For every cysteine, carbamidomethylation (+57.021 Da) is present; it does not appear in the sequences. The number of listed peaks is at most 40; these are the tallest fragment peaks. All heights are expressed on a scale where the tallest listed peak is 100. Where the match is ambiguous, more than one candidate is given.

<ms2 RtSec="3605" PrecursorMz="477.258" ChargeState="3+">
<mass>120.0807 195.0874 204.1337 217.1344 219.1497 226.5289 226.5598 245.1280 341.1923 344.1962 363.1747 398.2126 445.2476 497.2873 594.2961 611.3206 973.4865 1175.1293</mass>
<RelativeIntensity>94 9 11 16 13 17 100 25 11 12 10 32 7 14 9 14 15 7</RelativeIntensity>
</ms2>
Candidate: LPFVTNFNVGHGK (very high, 99%)
PTMs: none; Molecular formula: C67H100N18O17; Calculated monoisotopic mass: 1428.7514 Da; Share of listed intensity explained: 63%; Cleavages seen: 6 of 12; Source protein: Endo-beta-N-acetylglucosaminidase D (SAMN02745226_01500, A0A1M7T3B2); Location: 386-398
Fragment assignments: immonium F = 120.0807; int(GH) = 195.0874; y2+ = 204.1337; int(PF-CO) = 217.1344; int(PF) = 245.1280; y3+ = 341.1923; int(PFV) = 344.1962; y4+ = 398.2126; y5+ = 497.2873; y6-NH3+ = 594.2961; y6+ = 611.3206; y9+ = 973.4865

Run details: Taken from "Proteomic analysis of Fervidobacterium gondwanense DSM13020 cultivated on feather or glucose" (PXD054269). The sample analysed here came from Fervidobacterium gondwanense DSM 13020. The digestion used trypsin. Spectrometer: Orbitrap Exploris 480.